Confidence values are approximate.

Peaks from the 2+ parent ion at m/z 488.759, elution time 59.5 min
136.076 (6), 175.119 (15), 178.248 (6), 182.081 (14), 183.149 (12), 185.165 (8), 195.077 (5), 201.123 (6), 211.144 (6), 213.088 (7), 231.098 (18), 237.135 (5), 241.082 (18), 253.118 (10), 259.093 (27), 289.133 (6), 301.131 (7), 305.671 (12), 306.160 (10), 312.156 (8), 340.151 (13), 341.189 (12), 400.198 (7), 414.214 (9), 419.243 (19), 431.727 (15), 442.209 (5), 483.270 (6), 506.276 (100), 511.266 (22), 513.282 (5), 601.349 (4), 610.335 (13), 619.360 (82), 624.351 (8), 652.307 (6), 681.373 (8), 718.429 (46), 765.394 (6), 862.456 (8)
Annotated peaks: 175.119 (y1) | 306.160 (y2) | 419.243 (y3) | 506.276 (y4) | 619.360 (y5) | 718.429 (y6) | 259.093 (b2) | 289.133 (y2-17) | 601.349 (y5-18) | 241.082 (b2-18) | 340.151 (b3-18) | 231.098 (a2) | 201.123 (int LS)
Assignment: EEVLSLMR
Posterior probability: 0.99
Modifications: none; Formula: C41H73N11O14S; Bonds covered: 6 of 7; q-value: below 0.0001; Observed mass: 975.503 Da; Stretches of unproven order: none

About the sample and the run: The sample material stems from Moorella thermoacetica ATCC 39073. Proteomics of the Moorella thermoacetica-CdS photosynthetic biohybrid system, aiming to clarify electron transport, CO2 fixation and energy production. Sample conditions: strain: ATCC 39073. enzyme=trypsin. Setup: Orbitrap Fusion Lumos, HCD.